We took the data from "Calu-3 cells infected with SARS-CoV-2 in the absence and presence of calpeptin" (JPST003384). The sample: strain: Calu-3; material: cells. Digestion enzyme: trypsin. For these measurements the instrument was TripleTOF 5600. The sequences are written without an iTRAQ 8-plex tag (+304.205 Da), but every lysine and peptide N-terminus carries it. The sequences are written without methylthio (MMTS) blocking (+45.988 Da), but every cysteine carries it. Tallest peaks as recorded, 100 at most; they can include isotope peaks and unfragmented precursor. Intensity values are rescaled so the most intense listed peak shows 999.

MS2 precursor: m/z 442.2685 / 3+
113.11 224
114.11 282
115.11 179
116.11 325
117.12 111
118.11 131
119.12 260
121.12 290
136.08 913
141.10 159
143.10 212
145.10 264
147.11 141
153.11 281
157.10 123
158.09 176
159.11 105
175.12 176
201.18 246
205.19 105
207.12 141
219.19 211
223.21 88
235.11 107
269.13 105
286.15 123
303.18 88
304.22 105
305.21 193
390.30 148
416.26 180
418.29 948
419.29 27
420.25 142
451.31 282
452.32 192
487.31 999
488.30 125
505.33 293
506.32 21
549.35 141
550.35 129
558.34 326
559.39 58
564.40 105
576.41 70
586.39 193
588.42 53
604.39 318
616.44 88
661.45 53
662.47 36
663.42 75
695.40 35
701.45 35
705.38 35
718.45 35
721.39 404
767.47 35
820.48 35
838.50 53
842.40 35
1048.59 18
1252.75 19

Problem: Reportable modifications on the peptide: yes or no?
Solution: None.

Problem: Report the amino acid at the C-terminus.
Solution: Arginine (R)

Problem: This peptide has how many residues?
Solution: 9 residues.

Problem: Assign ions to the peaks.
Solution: 487.31 y4, 418.29 b1, 136.08 Y immonium, 721.39 y6, 558.34 y5, 116.11 tag reporter, 604.39 b3, 505.33 b2, 121.12 tag reporter, 114.11 tag reporter, 119.12 tag reporter, 113.11 tag reporter, 586.39 b3-H2O, 416.26 y3, 115.11 tag reporter, 158.09 y1-NH3, 175.12 y1, 390.30 a1, 118.11 tag reporter, 286.15 y2-NH3, 117.12 tag reporter, 576.41 a3, 838.50 b5, 767.47 b4, 820.48 y7

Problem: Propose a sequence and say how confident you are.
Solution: LSVYAALQR, 0.99

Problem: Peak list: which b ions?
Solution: b1, b2, b3, b4 and b5.

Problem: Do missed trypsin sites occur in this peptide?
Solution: No missed cleavages.